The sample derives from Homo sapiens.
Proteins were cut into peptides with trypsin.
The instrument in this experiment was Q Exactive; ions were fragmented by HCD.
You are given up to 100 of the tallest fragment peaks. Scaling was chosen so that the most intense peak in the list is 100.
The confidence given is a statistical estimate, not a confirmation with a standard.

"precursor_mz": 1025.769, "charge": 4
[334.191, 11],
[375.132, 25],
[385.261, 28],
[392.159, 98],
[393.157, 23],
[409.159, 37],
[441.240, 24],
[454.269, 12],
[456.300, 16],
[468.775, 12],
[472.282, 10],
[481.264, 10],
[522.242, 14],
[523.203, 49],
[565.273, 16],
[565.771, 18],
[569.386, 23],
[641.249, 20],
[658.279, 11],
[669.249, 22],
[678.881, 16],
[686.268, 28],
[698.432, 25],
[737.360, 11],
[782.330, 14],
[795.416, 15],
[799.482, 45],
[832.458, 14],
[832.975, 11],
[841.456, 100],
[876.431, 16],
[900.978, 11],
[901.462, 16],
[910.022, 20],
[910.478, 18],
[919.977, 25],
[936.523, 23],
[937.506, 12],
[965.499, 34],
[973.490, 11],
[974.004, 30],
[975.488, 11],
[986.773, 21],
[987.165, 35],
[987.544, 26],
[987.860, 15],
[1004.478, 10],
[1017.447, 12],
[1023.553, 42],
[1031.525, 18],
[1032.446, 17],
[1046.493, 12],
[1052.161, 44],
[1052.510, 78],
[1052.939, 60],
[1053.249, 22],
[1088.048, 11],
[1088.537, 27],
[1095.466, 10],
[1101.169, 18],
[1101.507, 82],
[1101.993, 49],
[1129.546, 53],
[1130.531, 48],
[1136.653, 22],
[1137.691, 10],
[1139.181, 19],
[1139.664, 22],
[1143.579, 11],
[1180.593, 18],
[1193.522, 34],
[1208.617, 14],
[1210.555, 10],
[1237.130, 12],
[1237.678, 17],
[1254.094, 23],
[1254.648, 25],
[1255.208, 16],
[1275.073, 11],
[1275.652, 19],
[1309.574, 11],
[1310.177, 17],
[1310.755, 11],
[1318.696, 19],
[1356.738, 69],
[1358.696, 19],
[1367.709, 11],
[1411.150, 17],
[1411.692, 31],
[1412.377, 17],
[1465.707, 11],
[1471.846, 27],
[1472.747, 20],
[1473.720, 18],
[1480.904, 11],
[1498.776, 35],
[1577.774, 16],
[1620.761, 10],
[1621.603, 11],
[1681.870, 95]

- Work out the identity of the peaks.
  385.261: y3, 456.300: y4, 569.386: y5, 698.432: y6, 799.482: y7, 936.523: y8, 468.775: y8++, 1023.553: y9, 1136.653: y10, 1356.738: y12, 678.881: y12++, 1681.870: y15, 841.456: y15++, 974.004: y17++, 1031.525: y18++, 1088.048: y19++, 1180.593: y21++, 1577.774: y27++, 392.159: b3, 523.203: b4, 686.268: b5, 1465.707: b11, 1101.169: b27+++, 832.458: y15-H2O++, 900.978: y16-H2O++, 901.462: y16-NH3++, 965.499: y17-NH3++, 1143.579: y20-NH3++, 375.132: b3-NH3, 669.249: b5-NH3, 782.330: b6-NH3, 334.191: PVH internal, 409.159: YNM internal, 522.242: NMYI internal

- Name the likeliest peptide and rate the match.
  - NYNMYIFPVHWQFGQLDQHPIDGYLSHTELAPLR (near certain)

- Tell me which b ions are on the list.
  b3, b4, b5, b11 and b27.